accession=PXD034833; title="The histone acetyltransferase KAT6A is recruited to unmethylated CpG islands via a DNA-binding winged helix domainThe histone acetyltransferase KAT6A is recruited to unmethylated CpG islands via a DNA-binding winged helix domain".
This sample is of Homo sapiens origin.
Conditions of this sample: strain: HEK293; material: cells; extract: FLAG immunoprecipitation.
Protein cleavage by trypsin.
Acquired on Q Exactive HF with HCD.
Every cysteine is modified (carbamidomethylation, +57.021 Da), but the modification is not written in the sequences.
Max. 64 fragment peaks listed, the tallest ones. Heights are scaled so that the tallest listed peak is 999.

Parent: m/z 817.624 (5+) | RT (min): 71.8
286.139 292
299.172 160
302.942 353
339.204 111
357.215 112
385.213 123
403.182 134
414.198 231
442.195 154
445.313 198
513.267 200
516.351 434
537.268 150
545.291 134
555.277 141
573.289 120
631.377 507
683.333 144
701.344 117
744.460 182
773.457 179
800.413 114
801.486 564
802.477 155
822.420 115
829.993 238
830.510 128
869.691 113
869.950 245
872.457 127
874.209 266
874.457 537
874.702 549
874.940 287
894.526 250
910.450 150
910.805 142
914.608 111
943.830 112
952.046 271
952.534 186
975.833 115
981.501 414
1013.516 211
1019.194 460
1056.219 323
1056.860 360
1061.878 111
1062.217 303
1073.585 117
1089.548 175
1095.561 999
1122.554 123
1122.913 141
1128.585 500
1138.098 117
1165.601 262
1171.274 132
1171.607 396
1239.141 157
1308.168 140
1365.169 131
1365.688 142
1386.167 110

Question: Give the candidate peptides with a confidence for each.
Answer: STVDGLQVTQLNVDHTTENEDELFRLSQLGLDAGKIK
Estimated probability: 0.99
Runners-up: none close

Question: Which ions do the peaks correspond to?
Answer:
445.313 → y4
516.351 → y5
631.377 → y6
744.460 → y7
801.486 → y8
773.457 → y14^2+
829.993 → y15^2+
894.526 → y16^2+
952.046 → y17^2+
1073.585 → y19^2+
1138.098 → y20^2+
1239.141 → y22^2+
910.450 → y24^3+
981.501 → y26^3+
1019.194 → y27^3+
1061.878 → y28^3+
1095.561 → y29^3+
1128.585 → y30^3+
1171.274 → y31^3+
403.182 → b4
573.289 → b6
701.344 → b7
800.413 → b8
442.195 → b5-H2O
555.277 → b6-H2O
683.333 → b7-H2O
545.291 → a6
286.139 → DGL internal
299.172 → GLQ internal
414.198 → DGLQ internal
1062.217 → y28^3+ isotope
1171.607 → y31^3+ isotope